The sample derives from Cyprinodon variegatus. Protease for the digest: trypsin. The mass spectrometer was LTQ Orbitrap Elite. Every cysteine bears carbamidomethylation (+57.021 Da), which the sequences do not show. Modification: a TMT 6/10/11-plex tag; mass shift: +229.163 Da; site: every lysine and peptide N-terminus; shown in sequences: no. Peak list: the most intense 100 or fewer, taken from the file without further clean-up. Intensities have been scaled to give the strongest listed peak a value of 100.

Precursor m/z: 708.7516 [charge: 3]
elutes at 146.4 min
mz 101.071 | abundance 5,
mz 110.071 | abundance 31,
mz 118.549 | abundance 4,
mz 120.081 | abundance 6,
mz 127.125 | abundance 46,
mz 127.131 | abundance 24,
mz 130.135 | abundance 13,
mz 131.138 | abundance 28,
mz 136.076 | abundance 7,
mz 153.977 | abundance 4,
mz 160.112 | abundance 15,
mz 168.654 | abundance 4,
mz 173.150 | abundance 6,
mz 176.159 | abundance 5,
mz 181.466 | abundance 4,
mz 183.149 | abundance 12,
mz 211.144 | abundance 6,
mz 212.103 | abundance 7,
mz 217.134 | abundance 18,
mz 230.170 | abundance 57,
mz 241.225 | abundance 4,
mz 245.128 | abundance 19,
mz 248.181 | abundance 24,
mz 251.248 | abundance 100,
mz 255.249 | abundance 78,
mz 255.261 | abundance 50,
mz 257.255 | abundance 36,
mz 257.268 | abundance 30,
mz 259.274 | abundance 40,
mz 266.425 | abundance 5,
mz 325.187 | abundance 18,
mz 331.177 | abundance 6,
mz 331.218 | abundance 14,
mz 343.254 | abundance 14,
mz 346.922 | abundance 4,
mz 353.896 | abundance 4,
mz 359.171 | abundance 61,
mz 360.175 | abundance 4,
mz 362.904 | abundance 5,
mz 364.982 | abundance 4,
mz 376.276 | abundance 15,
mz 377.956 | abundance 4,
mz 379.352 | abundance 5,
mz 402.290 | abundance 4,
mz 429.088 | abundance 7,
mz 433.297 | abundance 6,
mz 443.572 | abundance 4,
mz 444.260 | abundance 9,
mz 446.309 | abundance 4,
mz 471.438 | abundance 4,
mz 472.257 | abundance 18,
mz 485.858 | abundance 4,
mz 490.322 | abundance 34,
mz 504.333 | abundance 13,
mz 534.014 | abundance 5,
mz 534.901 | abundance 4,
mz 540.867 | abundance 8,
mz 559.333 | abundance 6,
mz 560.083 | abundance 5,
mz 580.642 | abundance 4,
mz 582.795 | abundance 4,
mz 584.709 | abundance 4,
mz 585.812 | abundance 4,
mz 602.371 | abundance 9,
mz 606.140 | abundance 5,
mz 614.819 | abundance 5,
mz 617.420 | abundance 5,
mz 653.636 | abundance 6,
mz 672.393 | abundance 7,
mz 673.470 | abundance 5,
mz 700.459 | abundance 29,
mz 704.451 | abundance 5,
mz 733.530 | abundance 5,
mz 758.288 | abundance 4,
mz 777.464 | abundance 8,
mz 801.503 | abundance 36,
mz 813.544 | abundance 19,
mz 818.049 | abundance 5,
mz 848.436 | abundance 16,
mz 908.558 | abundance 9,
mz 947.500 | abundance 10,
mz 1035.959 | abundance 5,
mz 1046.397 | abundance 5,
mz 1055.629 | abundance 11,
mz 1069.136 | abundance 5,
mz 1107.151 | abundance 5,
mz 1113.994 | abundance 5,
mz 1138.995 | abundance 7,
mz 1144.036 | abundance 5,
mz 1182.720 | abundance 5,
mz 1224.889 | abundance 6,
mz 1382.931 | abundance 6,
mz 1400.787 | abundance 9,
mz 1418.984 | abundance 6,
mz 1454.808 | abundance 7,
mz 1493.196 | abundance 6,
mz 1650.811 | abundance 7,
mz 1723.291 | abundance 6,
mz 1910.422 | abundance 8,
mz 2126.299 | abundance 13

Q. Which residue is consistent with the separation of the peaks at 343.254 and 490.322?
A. Gap 147.068: phenylalanine (F), residue mass 147.068.

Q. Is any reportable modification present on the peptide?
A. None.

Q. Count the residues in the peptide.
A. Peptide length = 15 residues.

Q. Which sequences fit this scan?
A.
1) LFPLIQNMHPSLAGK (very strong, 99%)

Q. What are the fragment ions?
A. 230.170 whole tag, 127.125 reporter, 801.503 y6, 490.322 b2, 110.071 Imm-H, 700.459 b4, 131.138 reporter, 127.131 reporter, 813.544 b5, 376.276 y1, 343.254 b1, 130.135 reporter, 504.333 y3, 433.297 y2, 120.081 Imm-F, 617.420 y4, 101.071 Imm-Q, 704.451 y5

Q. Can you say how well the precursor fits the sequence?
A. Taking 708.7516 as the calculated m/z, the error equals -0.1 ppm.

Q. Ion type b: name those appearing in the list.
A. b1, b2, b4 and b5.